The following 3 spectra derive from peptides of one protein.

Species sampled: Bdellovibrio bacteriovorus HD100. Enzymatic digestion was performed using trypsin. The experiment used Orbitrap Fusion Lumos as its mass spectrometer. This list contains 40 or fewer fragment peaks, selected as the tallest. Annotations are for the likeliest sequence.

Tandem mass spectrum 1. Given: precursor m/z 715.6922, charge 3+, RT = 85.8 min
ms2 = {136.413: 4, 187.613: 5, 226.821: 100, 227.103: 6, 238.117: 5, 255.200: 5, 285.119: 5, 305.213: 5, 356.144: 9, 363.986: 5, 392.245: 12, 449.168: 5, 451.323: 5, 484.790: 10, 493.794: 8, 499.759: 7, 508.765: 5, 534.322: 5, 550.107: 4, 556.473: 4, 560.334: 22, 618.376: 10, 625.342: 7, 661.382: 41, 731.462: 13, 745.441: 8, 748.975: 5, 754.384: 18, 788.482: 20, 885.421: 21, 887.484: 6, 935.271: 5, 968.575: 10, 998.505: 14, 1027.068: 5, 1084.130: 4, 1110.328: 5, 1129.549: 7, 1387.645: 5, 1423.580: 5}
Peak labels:
285.119	y2 +HE
625.342	y5 +IAR
754.384	y6 +E
885.421	y7 +M
998.505	y8 +L
499.759	y8(2+)
1129.549	y9 +M
1387.645	y11 +EE
392.245	b1 +[+304.2071]-S
560.334	b3 +PA
661.382	b4 +T
887.484	b6 +PE
356.144	internal PEE
305.213	tag ion
Hits:
1) [+304.2071]-SPATPEEMLMEIARHE 0.99

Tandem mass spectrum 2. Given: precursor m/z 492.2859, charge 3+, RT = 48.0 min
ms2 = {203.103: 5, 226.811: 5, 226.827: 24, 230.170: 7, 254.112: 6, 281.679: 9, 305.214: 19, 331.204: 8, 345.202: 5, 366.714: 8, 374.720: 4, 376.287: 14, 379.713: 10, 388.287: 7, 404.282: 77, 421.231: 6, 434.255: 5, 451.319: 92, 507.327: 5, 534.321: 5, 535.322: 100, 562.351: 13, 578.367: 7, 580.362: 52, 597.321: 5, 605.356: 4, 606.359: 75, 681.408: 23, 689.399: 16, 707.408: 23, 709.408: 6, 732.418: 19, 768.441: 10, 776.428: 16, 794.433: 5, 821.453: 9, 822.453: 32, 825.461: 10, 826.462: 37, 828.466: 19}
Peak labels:
451.319	y1 +K[+304.2071]
580.362	y2 +E
681.408	y3 +T
768.441	y4 +S
404.282	b1 +[+304.2071]-V
535.322	b2 +M
606.359	b3 +A
707.408	b4 +T
794.433	b5 +S
562.351	y2-18
281.679	y2-18(2+)
689.399	b4-18
776.428	b5-18
376.287	a1
507.327	a2
578.367	a3
305.214	tag ion
Hits:
1) [+304.2071]-VMATSTEK[+304.2071] 0.99

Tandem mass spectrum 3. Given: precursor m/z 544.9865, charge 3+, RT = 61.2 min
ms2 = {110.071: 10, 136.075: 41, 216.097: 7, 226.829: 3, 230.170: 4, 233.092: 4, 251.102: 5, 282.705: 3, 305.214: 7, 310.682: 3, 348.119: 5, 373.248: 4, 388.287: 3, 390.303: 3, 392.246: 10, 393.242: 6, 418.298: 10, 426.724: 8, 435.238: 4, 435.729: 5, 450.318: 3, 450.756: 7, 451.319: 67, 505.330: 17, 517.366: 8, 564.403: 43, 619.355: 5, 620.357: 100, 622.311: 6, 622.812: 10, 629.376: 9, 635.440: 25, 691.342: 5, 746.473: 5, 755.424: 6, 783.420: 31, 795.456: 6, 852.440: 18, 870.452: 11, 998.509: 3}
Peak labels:
451.319	y1 +K[+304.2071]
564.403	y2 +L
282.705	y2(2+)
635.440	y3 +A
392.246	b1 +[+304.2071]-S
505.330	b2 +I
620.357	b3 +D
783.420	b4 +Y
870.452	b5 +S
998.509	b6 +Q
746.473	y4-17
852.440	b5-18
755.424	a4
216.097	internal SQ
233.092	internal YS-18
251.102	internal YS
136.075	immonium Y
305.214	tag ion
Hits:
1) [+304.2071]-SIDYSQALK[+304.2071] 0.99

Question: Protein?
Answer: Xanthine dehydrogenase, C-terminal subunit (xdhB, Q6MJY2).

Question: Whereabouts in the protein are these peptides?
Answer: SIDYSQALK (49-57), VMATSTEK (494-501), SPATPEEMLMEIARHE (760-775).

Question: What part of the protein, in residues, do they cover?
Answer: 33 of 775 residues (4%).